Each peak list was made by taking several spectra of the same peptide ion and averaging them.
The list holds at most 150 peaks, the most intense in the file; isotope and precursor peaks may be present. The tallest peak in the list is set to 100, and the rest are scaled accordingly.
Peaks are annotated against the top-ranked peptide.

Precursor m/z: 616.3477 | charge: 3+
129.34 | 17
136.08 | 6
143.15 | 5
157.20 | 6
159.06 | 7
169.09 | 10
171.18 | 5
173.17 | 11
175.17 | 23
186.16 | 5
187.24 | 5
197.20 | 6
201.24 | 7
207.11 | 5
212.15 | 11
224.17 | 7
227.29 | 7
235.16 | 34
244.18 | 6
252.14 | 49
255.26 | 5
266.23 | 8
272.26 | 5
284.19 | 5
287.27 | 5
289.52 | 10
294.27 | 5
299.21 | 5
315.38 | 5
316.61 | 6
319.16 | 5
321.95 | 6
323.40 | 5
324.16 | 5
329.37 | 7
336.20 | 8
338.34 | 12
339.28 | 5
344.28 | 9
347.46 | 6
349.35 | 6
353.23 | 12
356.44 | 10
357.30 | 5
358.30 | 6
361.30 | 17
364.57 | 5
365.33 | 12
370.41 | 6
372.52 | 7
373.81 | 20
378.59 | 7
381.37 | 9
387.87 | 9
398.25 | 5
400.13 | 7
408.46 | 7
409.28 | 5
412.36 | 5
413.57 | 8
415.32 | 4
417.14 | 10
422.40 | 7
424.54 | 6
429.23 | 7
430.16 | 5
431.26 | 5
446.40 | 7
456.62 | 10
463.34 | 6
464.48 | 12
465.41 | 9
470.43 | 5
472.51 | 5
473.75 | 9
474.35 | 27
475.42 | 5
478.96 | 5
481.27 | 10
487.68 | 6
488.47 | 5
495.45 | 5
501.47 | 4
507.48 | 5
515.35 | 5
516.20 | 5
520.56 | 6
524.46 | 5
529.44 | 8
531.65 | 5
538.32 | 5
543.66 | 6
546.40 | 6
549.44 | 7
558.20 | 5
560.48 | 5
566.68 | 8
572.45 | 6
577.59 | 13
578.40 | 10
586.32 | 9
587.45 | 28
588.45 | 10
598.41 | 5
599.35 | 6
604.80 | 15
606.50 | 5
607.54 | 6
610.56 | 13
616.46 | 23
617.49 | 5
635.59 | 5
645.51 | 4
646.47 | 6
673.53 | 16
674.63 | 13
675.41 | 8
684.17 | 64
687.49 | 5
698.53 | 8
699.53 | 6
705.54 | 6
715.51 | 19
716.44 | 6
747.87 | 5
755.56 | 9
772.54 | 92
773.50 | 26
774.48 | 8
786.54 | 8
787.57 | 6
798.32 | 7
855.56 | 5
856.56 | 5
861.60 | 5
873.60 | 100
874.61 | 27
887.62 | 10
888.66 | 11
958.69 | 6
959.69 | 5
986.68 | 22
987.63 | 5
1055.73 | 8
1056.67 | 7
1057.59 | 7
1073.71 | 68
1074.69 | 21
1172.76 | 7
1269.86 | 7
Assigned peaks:
* 175.17 = y_1 +R
* 361.30 = y_2 +W
* 474.35 = y_3 +L
* 587.45 = y_4 +L
* 715.51 = y_5 +Q
* 772.54 = y_6 +G
* 873.60 = y_7 +T
* 986.68 = y_8 +L
* 1073.71 = y_9 +S
* 1172.76 = y_10 +V
* 1269.86 = y_11 +P
* 684.17 = y_12++ +P
* 252.14 = b_2 +NH
* 353.23 = b_3 +T
* 481.27 = b_4 +K
* 338.34 = b_6++ +PP
* 387.87 = b_7++ +V
* 861.60 = b_8 +S
* 687.49 = b_13++
* 157.20 = y_1-H2O
* 344.28 = y_2-NH3
* 698.53 = y_5-NH3
* 855.56 = y_7-H2O
* 856.56 = y_7-NH3
* 1055.73 = y_9-H2O
* 235.16 = b_2-NH3
* 336.20 = b_3-NH3
* 463.34 = b_4-H2O
* 224.17 = a_2
* 610.56 = precursor-H2O+++
* 475.42 = y_3 M+1
* 588.45 = y_4 M+1
* 716.44 = y_5 M+1
* 773.50 = y_6 M+1
* 874.61 = y_7 M+1
* 987.63 = y_8 M+1
* 1074.69 = y_9 M+1
Leading candidate: NHTKPPVSLTGQLLWR [near certain]
PTMs: none
Elemental formula: C84H135N25O22
Calculated monoisotopic mass: 1846.0214 Da
Explained intensity: 49%
Residues the ladder does not order: N1-H2

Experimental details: The sample under study is from Zea mays. The fragmentation method was HCD. MS2 resolution: low (0.5 m/z tolerance).